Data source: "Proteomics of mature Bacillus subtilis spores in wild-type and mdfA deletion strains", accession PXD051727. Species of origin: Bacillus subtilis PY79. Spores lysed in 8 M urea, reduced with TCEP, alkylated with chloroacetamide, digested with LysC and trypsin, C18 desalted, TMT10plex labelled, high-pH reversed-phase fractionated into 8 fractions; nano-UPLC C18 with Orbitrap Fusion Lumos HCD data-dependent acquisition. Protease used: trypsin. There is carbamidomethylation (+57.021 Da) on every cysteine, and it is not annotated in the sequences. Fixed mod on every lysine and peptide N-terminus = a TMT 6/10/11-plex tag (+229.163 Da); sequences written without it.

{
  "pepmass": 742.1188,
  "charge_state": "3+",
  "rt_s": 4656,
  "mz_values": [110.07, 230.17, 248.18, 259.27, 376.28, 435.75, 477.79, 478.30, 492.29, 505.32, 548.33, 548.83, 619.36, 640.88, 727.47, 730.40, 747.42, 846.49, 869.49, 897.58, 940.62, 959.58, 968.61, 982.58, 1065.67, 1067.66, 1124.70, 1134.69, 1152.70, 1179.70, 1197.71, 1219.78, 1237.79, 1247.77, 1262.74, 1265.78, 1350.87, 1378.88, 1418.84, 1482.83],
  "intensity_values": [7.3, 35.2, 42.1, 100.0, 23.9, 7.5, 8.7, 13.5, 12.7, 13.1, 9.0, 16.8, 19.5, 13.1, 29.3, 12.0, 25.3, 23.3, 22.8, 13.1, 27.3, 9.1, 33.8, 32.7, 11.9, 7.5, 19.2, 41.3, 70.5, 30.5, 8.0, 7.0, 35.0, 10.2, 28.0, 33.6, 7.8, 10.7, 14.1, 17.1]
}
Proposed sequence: RLLDLGAPSIIVQNEK (prob. 99%)
Formula: C94[13C]8H176N24[15N]2O28
Mass error: -0.5 ppm
Share of listed intensity explained: 54%
Backbone bonds with an ion: 11 of 15
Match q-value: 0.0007
Neutral mass: 2223.335 Da
Interpreted peaks: 1152.70: b9 | 1134.69: b9-H2O | 230.17: whole tag | 1237.79: a10 | 968.61: b7 | 1265.78: b10 | 727.47: b4 | 940.62: a7 | 747.42: y4 | 376.28: y1 | 846.49: y5 | 619.36: y3 | 1124.70: a9 | 505.32: y2 | 897.58: b6 | 730.40: y4-NH3 | 1065.67: b8 | 1247.77: b10-H2O | 959.58: y6